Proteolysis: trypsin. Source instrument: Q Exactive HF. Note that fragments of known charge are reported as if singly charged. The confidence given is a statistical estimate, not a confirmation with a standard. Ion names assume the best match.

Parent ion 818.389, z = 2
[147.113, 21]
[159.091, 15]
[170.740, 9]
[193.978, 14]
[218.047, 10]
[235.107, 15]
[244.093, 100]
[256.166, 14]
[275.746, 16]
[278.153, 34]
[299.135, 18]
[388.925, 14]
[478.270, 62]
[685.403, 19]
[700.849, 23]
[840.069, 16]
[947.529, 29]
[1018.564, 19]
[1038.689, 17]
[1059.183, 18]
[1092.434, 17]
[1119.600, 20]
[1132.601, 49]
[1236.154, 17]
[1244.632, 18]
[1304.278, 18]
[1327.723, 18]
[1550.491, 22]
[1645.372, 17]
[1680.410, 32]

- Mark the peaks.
  m/z 147.113: y1
m/z 244.093: b3
m/z 278.153: y2
m/z 478.270: y4
m/z 947.529: y8
m/z 1018.564: y9
m/z 1132.601: y10

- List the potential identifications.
  AGDMENAENILTVMK, 99%